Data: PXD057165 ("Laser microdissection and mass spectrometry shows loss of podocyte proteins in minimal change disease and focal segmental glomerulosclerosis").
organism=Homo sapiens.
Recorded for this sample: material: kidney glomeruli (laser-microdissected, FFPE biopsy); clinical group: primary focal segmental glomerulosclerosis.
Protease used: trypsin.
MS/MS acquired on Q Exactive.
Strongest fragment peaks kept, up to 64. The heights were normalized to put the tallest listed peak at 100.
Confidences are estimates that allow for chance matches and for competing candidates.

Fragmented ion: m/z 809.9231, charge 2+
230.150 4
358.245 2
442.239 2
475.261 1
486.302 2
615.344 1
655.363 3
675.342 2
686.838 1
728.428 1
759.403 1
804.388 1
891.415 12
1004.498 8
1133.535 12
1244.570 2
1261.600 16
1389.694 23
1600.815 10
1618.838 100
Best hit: TKKQELSEAEQATR 0.99
Elemental formula: C66H115N21O26 | Calculated mass: 1617.8322 Da | Error: -0.3 ppm | Matched intensity: 93% | Taxon: Homo sapiens | Residues whose order the peaks leave open: A9-E10, Q11-R14
Fragment assignments:
  475.26 y4
  675.34 y6
  804.39 y7
  891.42 y8
  1004.50 y9
  1133.54 y10
  1261.60 y11
  1389.69 y12
  759.40 y13++
  230.15 b2
  358.25 b3
  486.30 b4
  615.34 b5
  728.43 b6
  1244.57 y11-NH3
  686.84 y12-NH3++
  1618.84 precursor